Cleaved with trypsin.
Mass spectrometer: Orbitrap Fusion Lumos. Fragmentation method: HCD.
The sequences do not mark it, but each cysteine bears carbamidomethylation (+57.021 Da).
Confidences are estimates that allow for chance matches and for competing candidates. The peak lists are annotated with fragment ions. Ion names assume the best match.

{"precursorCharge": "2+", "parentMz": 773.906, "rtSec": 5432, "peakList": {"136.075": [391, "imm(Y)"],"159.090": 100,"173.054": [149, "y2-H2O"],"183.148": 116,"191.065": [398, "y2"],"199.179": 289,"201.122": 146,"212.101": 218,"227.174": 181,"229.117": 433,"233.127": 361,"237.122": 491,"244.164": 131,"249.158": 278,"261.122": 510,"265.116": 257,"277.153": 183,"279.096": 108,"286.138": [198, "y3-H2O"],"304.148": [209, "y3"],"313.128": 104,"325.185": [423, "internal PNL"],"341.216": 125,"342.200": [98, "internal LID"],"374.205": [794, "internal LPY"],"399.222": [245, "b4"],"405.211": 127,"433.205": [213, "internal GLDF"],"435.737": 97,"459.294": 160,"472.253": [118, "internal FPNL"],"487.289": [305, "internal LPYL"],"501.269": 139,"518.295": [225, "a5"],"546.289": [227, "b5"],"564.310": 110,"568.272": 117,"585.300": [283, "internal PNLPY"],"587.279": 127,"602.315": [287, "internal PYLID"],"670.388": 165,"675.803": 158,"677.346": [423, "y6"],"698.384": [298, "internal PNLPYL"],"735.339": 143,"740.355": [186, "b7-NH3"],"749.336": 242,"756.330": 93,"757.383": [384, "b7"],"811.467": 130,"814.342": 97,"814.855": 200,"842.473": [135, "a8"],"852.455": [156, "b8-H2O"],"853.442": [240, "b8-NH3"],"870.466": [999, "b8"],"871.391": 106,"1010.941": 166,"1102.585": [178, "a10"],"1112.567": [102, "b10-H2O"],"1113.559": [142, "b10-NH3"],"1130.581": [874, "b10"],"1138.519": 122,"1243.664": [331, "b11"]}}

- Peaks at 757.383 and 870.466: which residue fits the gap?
  The step is 113.083; leucine or isoleucine (L/I) has residue mass 113.084 and matches it.

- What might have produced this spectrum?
    LGLDFPNLPYLIDG, 0.99

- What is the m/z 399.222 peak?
  It is b4 at m/z 399.222: the first 4 residues (LGLD), charge 1+.